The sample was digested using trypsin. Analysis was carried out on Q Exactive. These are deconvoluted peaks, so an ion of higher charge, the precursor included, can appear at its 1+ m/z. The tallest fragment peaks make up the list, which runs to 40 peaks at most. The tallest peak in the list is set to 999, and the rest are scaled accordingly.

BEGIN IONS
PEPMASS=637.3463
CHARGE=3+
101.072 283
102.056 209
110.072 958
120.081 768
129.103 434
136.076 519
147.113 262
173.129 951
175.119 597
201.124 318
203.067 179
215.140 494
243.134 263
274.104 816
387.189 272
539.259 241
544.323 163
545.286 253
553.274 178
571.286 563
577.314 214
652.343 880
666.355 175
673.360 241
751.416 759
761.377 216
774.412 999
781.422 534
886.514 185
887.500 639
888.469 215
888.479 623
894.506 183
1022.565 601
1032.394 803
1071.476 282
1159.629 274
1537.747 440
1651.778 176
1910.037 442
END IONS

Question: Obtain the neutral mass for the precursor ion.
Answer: Mass (neutral) 1909.017 Da, computed as (m/z − 1.00728) × 3.

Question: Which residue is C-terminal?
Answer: It is arginine (R).

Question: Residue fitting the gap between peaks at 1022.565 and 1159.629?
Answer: gap=137.064; residue=histidine (H); residue mass=137.059

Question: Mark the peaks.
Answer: 175.119 (y1) | 539.259 (y4) | 652.343 (y5) | 751.416 (y6) | 888.469 (y7) | 571.286 (b5) | 781.422 (b7) | 894.506 (b8) | 1022.565 (b9) | 1159.629 (b10) | 553.274 (b5-H2O) | 1910.037 (precursor) | 101.072 (immonium Q) | 102.056 (immonium E) | 110.072 (immonium H) | 136.076 (immonium Y)

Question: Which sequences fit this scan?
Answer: RGEVEPILQHVISYNR [secure, 99%]

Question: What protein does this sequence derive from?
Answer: Paraflagellar rod component (Tb08.29O9.260, Q580G8), residues 587 to 602.

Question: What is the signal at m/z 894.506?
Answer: The annotation at m/z 894.506 is b8, which stands for the first 8 residues (RGEVEPIL), charge 1+.

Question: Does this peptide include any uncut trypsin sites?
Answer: The peptide has 1, after R1.